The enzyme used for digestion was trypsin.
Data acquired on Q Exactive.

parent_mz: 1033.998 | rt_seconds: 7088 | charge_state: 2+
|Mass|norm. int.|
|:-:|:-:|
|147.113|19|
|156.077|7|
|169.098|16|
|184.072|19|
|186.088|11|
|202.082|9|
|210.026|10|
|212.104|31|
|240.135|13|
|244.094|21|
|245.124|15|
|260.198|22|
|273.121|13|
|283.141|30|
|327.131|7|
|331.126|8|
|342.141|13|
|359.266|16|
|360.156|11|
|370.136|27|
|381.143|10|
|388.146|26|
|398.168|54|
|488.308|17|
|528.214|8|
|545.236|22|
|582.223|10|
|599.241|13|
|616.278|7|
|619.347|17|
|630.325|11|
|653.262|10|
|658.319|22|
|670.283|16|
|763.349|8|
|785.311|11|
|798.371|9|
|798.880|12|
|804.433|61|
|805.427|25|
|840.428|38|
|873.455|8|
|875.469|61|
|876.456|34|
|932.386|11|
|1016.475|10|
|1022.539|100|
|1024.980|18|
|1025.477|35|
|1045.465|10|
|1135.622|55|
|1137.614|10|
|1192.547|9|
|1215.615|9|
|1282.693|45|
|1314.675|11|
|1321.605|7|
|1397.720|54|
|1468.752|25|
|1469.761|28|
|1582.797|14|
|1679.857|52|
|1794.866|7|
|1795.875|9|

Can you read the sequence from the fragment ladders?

The precursor's neutral mass is 2065.981 Da, given m/z 1033.998 and charge 2+.

The y series is read from the C-terminus and starts from water plus a proton (19.018):
y1 147.113: +128.095 = K
y2 260.198: +113.085 = L/I
y3 359.266: +99.068 = V
y4 488.308: +129.042 = E
y5 619.347: +131.039 = M
y7 804.433: +185.086 = a mass that would fit A + N, or G + Q
y8 875.469: +71.036 = A
y9 1022.539: +147.070 = F
y10 1135.622: +113.083 = L/I
y11 1282.693: +147.071 = F
y12 1397.720: +115.027 = D
y13 1468.752: +71.032 = A
y14 1582.797: +114.045 = N
y15 1679.857: +97.060 = P
y16 1794.866: +115.009 = D
MH+ exceeds the last y ion by 272.12, corresponding to a gap, left open

Start at 1.007 (a proton) and follow the b series from the N-terminus:
b 202.082: +201.075 = a mass that would fit N + S
b 273.121: +71.039 = A
b 388.146: +115.025 = D
b 599.241: +211.095 = a mass that would fit N + P
b 670.283: +71.042 = A
b 785.311: +115.028 = D
b 932.386: +147.075 = F
b 1045.465: +113.079 = L/I
b 1192.547: +147.082 = F

Result: (201.075 Da)ADPNADFLFA(185.086 Da)MEVLK, incomplete where a mass is shown. Any L could be I.

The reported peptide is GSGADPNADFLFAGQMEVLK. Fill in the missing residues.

- GSG: calculated 201.075, observed 201.075
- GQ: calculated 185.080, observed 185.086
Calculated mass 2065.978 Da; observed 2065.981 Da.

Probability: 0.99
Matched peaks:
- y1, 147.113
- b3-H2O, 184.072
- int. NA, 186.088
- b3, 202.082
- int. PN, 212.104
- int. GAD, 244.094
- a4, 245.124
- y2, 260.198
- b4, 273.121
- int. PNA, 283.141
- int. DPN, 327.131
- int. SGAD, 331.126
- y3, 359.266
- b5-H2O, 370.136
- b5, 388.146
- int. ADPN, 398.168
- y4, 488.308
- int. PNADF, 545.236
- b7-NH3, 582.223
- b7, 599.241
- y5, 619.347
- b8-NH3, 653.262
- int. PNADFL, 658.319
- b8, 670.283
- b9, 785.311
- y7, 804.433
- y15^2+, 840.428
- y8, 875.469
- b10, 932.386
- y9, 1022.539
- prec-NH3^2+, 1025.477
- b11, 1045.465
- y10, 1135.622
- b12, 1192.547
- y11, 1282.693
- y12, 1397.720
- y13, 1468.752
- y13 isotope, 1469.761
- y14, 1582.797
- y15, 1679.857
- y16, 1794.866
- y16 isotope, 1795.875